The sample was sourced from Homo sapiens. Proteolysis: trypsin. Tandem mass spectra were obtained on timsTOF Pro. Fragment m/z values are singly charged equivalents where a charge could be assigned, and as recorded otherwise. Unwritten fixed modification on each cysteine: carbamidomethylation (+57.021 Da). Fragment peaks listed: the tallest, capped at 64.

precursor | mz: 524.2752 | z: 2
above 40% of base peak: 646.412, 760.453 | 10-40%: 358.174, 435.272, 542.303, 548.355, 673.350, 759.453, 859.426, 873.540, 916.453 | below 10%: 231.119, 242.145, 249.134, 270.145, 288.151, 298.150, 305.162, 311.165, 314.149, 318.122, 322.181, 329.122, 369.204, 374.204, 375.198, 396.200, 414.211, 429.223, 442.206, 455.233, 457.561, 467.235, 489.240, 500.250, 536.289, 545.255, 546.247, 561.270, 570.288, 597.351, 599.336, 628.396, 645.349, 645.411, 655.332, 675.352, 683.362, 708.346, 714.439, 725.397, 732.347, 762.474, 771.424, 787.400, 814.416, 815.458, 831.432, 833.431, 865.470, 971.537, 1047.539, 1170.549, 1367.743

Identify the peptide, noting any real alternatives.
KHYLMWGL
Assignment confidence: 95%
Other possibilities: -

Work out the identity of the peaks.
y3 +WGL 375.198; b3 +KHY 429.223; b4 +L 542.303; b5 +M 673.350; b6 +W 859.426; b7 +G 916.453; b2-17 249.134; b5-18 655.332; a5 645.349; a6 831.432; prec 1047.539

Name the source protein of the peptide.
Complement C3 (C3, P01024), residues 1600 to 1607.

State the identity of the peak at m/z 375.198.
The peak at m/z 375.198 is the ion y3, which here means the last 3 residues (WGL), charge 1+.

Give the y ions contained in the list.
y3.

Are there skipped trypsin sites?
1 found, after K1.